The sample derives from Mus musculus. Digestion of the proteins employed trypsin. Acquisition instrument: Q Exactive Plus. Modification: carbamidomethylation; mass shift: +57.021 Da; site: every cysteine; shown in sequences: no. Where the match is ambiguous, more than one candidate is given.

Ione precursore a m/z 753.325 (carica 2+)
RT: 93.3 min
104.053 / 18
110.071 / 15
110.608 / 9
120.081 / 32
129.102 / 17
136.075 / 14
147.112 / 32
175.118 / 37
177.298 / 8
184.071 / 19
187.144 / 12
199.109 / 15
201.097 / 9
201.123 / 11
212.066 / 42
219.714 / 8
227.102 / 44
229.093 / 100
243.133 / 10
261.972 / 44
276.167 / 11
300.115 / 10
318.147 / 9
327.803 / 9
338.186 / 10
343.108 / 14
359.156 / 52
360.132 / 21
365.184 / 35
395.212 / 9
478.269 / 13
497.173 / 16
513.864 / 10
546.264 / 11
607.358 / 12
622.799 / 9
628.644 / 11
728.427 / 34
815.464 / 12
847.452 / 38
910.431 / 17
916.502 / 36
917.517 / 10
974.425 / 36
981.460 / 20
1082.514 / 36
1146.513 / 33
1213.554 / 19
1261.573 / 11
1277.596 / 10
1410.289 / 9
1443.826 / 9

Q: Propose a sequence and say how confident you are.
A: NNMTASM[+15.9949]FDLSMK
Chance of being right: 0.99

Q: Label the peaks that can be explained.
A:
104.05	imm M
120.08	imm F
129.10	y1-18
147.11	y1
201.10	a2
212.07	b2-17
229.09	b2
343.11	b3-17
360.13	b3
365.18	y3
478.27	y4
910.43	y8-64
974.43	y8
1082.51	y10-64
1146.51	y10
1213.55	y11-64

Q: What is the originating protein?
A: Rab11 family-interacting protein 1 (Rab11fip1, Q9D620), residues 153 to 165; it is shared, with other genes numbering 1.

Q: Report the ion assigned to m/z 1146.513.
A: The annotation at m/z 1146.513 is y10, which stands for the last 10 residues (TASMFDLSMK), charge 1+.

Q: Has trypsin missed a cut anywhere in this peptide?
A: Zero missed sites.